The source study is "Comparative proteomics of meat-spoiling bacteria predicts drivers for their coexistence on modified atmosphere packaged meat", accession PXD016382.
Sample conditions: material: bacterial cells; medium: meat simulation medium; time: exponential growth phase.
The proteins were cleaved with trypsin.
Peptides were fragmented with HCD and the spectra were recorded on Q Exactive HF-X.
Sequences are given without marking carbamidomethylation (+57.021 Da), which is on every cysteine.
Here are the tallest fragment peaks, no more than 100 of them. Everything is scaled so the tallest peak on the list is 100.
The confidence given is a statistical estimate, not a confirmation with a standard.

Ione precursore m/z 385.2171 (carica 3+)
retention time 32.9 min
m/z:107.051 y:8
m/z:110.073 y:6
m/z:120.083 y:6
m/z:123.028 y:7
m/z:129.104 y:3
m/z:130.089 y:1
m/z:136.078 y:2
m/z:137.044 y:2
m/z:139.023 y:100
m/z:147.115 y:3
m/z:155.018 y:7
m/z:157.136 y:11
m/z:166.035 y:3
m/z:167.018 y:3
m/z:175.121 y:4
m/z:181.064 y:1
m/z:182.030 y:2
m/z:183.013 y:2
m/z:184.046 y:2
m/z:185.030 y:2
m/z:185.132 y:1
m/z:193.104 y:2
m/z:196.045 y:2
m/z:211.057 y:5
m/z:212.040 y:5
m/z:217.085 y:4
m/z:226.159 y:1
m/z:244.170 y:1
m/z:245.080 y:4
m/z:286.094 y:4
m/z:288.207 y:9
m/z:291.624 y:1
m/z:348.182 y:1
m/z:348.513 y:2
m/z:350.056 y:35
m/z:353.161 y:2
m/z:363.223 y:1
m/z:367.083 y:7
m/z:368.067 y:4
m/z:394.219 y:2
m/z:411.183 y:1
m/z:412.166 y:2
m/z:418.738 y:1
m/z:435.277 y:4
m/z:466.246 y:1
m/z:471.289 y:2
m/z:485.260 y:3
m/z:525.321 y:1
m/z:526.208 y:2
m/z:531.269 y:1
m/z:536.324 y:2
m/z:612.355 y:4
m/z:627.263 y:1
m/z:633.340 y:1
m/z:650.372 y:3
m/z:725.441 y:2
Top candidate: AIDEISHQIK, 0.90
Modified residues: none
Chemical formula: C50H84N14O17
Calculated monoisotopic mass: 1152.6139 Da
Precursor mass error: +13.5 ppm
Share of listed intensity explained: 13%
Species: Brochothrix thermosphacta
Neutral mass: 1152.629 Da
Annotation: 110.073 [imm H]; 129.104 [y1-18]; 130.089 [y1-17]; 147.115 [y1]; 157.136 [a2]; 185.132 [b2]; 363.223 [y6^2+]; 418.738 [y7-18^2+]; 485.260 [y8^2+]; 525.321 [y4]; 612.355 [y5]; 725.441 [y6]